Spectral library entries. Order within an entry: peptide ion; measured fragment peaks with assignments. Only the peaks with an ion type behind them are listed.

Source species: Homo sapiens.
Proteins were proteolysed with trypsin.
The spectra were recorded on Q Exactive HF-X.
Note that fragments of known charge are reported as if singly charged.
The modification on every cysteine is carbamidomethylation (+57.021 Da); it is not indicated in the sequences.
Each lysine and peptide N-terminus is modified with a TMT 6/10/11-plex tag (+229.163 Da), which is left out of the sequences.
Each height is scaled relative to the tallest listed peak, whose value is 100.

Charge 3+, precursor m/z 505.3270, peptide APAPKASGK
[230.171, 100] intact tag;
[1213.770, 28] y8;
[1045.679, 25] y6;
[301.208, 16] b1;
[273.213, 11] a1;
[376.277, 9] y1;
[433.298, 5] y2;
[591.368, 4] y4;
[520.331, 4] y3;
[441.303, 3] a3;
[1116.714, 2] y7;
[469.298, 2] b3
P(correct): 99%

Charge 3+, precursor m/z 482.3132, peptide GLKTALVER
[1444.929, 100] precursor;
[175.119, 63] y1;
[929.621, 44] b5;
[230.171, 44] intact tag;
[1042.705, 41] b6;
[858.585, 15] b4;
[1014.710, 13] a6;
[1141.774, 12] b7;
[901.626, 12] a5;
[158.093, 10] y1-17;
[112.087, 7] Imm-R-17;
[287.194, 6] b1;
[757.535, 5] b3;
[1113.780, 5] a7;
[635.910, 5] b8^2+;
[102.055, 4] Imm-E;
[688.401, 3] y6;
[840.573, 3] b4-18;
[287.136, 3] y2-17;
[400.277, 3] b2;
[304.163, 3] y2;
[1045.659, 3] y7;
[516.315, 3] y4;
[1158.744, 3] y8;
[587.351, 2] y5
P(correct): 99%

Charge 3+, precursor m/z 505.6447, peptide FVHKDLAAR
[230.171, 100] intact tag;
[175.119, 65] y1;
[1085.653, 45] b5;
[110.072, 27] Imm-H;
[430.278, 19] y4;
[158.093, 13] y1-17;
[377.240, 10] b1;
[120.081, 9] Imm-F;
[1198.741, 8] b6;
[112.087, 8] Imm-R-17;
[1138.694, 7] y8;
[1039.625, 6] y7;
[1269.777, 6] b7;
[476.306, 6] b2;
[613.368, 5] b3;
[349.245, 5] a1
P(correct): 99%

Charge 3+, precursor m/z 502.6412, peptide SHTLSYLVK
[376.277, 100] y1;
[475.345, 94] y2;
[737.416, 90] b5-18;
[555.310, 89] b3;
[230.171, 76] intact tag;
[537.300, 67] b3-18;
[454.262, 60] b2;
[136.076, 55] Imm-Y;
[755.427, 38] b5;
[588.430, 38] y3;
[227.635, 31] b2^2+;
[527.315, 24] a3;
[668.394, 19] b4;
[317.203, 19] b1;
[223.108, 16] internal SY-28;
[838.527, 15] y5;
[110.071, 14] Imm-H;
[640.399, 13] a4;
[426.267, 12] a2;
[751.493, 11] y4;
[650.384, 10] b4-18;
[251.103, 8] internal SY;
[187.145, 7] internal TL-28;
[436.251, 6] b2-18;
[900.481, 6] b6-18;
[201.124, 5] internal LS;
[727.433, 3] a5;
[289.208, 3] a1;
[183.113, 3] internal LS-18;
[215.140, 3] internal TL
P(correct): 99%

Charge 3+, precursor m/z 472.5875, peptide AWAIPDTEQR
[558.325, 100] b3;
[487.288, 86] b2;
[301.208, 52] b1;
[230.171, 51] intact tag;
[745.350, 49] y6;
[533.269, 43] y4;
[648.296, 30] y5;
[303.178, 29] y2;
[175.119, 28] y1;
[530.330, 23] a3;
[459.293, 19] a2;
[213.087, 16] internal PD;
[185.093, 11] internal PD-28;
[286.152, 11] y2-17;
[273.213, 11] a1;
[158.093, 6] y1-17;
[314.135, 6] internal PDT;
[671.408, 5] b4;
[727.338, 5] y6-18;
[231.098, 4] internal TE;
[432.221, 4] y3;
[101.071, 4] Imm-Q;
[102.055, 4] Imm-E;
[112.087, 4] Imm-R-17;
[443.178, 3] internal PDTE;
[630.286, 3] y5-18
P(correct): 99%